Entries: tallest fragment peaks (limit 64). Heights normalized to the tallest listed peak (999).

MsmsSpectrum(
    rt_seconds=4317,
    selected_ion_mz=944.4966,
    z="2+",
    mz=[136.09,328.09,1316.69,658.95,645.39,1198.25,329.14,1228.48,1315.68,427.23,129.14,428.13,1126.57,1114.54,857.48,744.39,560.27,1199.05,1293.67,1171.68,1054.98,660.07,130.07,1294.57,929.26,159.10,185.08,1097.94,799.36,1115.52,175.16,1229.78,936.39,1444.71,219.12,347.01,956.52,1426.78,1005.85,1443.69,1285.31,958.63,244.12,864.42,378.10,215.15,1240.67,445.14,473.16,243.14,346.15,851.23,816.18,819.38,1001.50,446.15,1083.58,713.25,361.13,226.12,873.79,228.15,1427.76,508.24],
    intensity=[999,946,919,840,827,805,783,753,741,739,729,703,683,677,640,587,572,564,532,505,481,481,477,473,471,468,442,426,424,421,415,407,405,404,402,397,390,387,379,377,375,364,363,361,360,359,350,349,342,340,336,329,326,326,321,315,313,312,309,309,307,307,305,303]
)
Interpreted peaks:
361.13 y3
508.24 y4
645.39 y5
744.39 y6
857.48 y7
956.52 y8
1114.54 y10
1228.48 y11
1315.68 y12
1443.69 y13
346.15 b3
445.14 b4
129.14 y1-H2O
328.09 b3-H2O
427.23 b4-H2O
1115.52 y10 iso1
1444.71 y13 iso1
Best match: (ac)-SESVQSNSAVLVHFTLK (prob. 99%)
PTMs: acetylation on the N-terminus
Formula: C83H134N22O28
Theoretical neutral mass: 1886.9738 Da
Error: +2.6 ppm
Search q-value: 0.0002

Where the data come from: The proteins were cleaved with trypsin. The spectra come from Orbitrap Fusion, and fragmentation was by HCD. Fragment masses are of low resolution, good to about 0.5 m/z.